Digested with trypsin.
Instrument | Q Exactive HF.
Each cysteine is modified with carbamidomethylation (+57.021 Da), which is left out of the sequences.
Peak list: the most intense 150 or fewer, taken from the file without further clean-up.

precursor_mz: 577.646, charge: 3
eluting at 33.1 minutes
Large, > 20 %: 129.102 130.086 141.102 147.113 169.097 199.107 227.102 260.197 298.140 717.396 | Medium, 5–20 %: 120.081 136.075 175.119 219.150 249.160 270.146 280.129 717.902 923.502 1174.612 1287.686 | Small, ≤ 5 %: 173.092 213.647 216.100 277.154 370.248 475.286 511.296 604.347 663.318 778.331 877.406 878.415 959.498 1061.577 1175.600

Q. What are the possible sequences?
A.
1. APEPEKRPGFFSQIK: 99%

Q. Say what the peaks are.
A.
mz,ion
120.081,F immonium
129.102,y1-H2O
130.086,y1-NH3
141.102,a2
147.113,y1
169.097,b2
199.107,int(PE-CO)
227.102,int(PE)
260.197,y2
270.146,a3
280.129,b3-H2O
298.140,b3
475.286,y4
511.296,int(PEKR)
604.347,y10 2+
717.396,y12 2+
717.902,y12 2+ isotope
923.502,y8

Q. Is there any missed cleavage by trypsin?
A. After K6; 1 in total.

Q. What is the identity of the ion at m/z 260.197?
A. The peak at m/z 260.197 comes from y2, that is, the last 2 residues (IK), charge 1+.

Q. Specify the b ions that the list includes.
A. b2 and b3.

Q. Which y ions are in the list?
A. y1, y2, y4, y8, y10 and y12.